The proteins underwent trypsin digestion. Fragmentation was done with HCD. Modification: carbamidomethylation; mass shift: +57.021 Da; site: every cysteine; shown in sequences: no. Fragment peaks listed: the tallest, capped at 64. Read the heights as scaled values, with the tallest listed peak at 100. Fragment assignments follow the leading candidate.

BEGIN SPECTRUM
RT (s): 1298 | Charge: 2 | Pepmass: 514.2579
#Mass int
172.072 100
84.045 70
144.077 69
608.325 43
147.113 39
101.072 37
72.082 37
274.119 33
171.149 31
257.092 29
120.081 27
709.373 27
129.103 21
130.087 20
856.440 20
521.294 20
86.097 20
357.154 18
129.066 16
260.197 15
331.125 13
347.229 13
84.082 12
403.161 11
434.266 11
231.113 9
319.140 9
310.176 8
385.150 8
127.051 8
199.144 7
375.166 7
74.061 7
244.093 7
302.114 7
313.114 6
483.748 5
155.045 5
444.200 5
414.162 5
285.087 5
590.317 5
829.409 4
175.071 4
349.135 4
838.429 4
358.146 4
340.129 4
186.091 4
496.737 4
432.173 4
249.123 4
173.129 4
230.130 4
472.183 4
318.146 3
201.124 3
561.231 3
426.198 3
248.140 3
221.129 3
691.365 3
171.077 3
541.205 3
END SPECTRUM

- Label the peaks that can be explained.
    147.113 y1
  260.197 y2
  347.229 y3
  434.266 y4
  521.294 y5
  608.325 y6
  709.373 y7
  856.440 y8
  172.072 b1
  319.140 b2
  129.103 y1-H2O
  130.087 y1-NH3
  590.317 y6-H2O
  691.365 y7-H2O
  838.429 y8-H2O
  302.114 b2-NH3
  403.161 b3-NH3
  144.077 a1
  173.129 SI-CO internal
  175.071 SS internal
  201.124 SI internal
  221.129 FT-CO internal
  231.113 FT-H2O internal
  249.123 FT internal
  349.135 SSSS internal
  74.061 Imm-T
  84.045 Imm-Q-NH3
  84.082 Imm-K-NH3
  86.097 Imm-L/I
  101.072 Imm-Q
  120.081 Imm-F

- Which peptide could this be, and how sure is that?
  [Carbamyl]-QFTSSSSIK
Confidence: near certain, 99%
Other possibilities: none

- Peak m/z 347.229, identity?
  The ion y3 gives the peak at m/z 347.229; it corresponds to the last 3 residues (SIK), charge 1+.

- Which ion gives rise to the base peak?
  The ion at m/z 172.072 is b1, corresponding to the first residue (Q), charge 1+.